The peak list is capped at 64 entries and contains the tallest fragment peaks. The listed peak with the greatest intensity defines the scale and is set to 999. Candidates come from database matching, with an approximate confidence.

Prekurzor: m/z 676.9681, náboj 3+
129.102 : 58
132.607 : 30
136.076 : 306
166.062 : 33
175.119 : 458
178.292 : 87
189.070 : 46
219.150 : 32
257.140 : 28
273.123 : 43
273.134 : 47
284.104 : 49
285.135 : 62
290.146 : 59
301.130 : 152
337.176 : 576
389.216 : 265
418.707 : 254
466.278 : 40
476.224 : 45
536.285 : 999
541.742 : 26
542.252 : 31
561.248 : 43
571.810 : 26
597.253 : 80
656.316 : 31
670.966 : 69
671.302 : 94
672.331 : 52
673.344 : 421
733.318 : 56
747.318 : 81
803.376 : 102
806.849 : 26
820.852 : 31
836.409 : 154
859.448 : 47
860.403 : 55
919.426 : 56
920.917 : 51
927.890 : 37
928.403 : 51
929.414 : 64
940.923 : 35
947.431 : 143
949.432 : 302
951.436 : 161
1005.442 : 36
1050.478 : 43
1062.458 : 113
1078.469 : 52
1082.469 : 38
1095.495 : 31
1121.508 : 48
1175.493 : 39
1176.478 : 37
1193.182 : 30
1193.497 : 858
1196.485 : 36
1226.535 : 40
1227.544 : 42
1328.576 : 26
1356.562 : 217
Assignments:
y1: 175.119
y2: 290.146
y3: 389.216
y4: 536.285
y5: 673.344
y5(2+): 337.176
y6: 836.409
y6(2+): 418.707
y7: 951.436
y7(2+): 476.224
y8: 1082.469
y8(2+): 541.742
y10: 1226.535
y15(2+): 920.917
y16(2+): 949.432
b2: 189.070
b5: 561.248
b7: 803.376
b8: 860.403
b9: 947.431
b10: 1078.469
b11: 1193.497
b11(2+): 597.253
b12: 1356.562
b13(2+): 747.318
b14(2+): 820.852
b16(2+): 927.890
y2-NH3: 273.123
y16-NH3(2+): 940.923
b6-H2O: 656.316
b9-H2O: 929.414
b11-H2O: 1175.493
b11-NH3: 1176.478
a10: 1050.478
prec-H2O(3+): 670.966
prec-NH3(3+): 671.302
int HF-CO: 257.140
int YH-CO: 273.134
int HF: 285.135
int YH: 301.130
imm Y: 136.076
y10+i: 1227.544
Call: MGSERLEGSMDYHFVDR
Match probability: 0.99
Theoretical neutral mass: 2027.8829 Da
Mass error: -0.2 ppm
Share of listed intensity explained: 87%
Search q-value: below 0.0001
Source protein: Tudor domain-containing protein 6 (Tdrd6, P61407)
Protein positions: 1790-1806
Observed mass: 2027.882 Da
Order not fixed by the main ion series: S3-R5, L6-E7

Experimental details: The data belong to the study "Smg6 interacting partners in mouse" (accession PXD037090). The sample material stems from Mus musculus. Sample details: material: chromatoid body from testis; genotype: control (Smg6 floxed, Ngn3-Cre negative); extract: DDX4 immunoprecipitation (chromatoid body isolation). Digestion: trypsin. Instrument: LTQ Orbitrap Elite; fragmentation: HCD.